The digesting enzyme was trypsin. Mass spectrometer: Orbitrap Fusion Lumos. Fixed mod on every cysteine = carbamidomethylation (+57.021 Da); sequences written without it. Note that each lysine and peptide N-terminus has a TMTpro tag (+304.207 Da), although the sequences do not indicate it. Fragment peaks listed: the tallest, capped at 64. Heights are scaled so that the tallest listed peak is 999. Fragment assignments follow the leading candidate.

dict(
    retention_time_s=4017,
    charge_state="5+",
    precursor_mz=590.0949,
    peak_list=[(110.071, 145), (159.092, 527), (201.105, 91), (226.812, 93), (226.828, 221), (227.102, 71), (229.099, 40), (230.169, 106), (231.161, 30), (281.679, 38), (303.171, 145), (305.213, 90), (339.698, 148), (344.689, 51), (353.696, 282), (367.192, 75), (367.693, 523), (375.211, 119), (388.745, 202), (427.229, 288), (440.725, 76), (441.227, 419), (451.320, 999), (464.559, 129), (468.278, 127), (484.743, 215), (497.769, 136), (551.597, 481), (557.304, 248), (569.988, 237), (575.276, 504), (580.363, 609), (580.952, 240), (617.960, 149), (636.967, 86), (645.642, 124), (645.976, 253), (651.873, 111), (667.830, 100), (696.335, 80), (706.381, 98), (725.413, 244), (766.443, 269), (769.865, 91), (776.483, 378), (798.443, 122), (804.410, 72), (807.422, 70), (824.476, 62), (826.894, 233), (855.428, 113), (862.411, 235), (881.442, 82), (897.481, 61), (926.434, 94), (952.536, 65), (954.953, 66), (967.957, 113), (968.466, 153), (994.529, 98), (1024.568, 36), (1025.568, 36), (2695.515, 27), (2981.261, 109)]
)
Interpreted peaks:
110.071 → Imm-H
159.092 → Imm-W
201.105 → PM-CO internal
229.099 → PM internal
281.679 → y2-H2O++
305.213 → whole tag
344.689 → b3-H2O++
353.696 → b3++
375.211 → y3-NH3++
427.229 → b4++
440.725 → y4-NH3++
451.320 → y1
464.559 → b10+++
468.278 → b1
484.743 → b5++
497.769 → y5++
551.597 → b12+++
575.276 → b13+++
580.363 → y2
617.960 → b14+++
667.830 → b9++
696.335 → b10++
706.381 → b3
766.443 → y3
769.865 → b11++
826.894 → b12++
862.411 → b13++
897.481 → y4
926.434 → b14++
967.957 → b15-H2O++
968.466 → b15-H2O++ 13C
994.529 → y5
Peptide matches:
  YTHFDAGTHGFNAQTPMWEK (98%)
Elemental formula: C122[13C]14H194N30[15N]4O37S | Theoretical neutral mass: 2945.4416 Da | Error: -1.2 ppm | Matched intensity: 58% | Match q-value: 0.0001 | Measured neutral mass: 2945.438 Da | Order taken from the database: T2-H3, A6-H9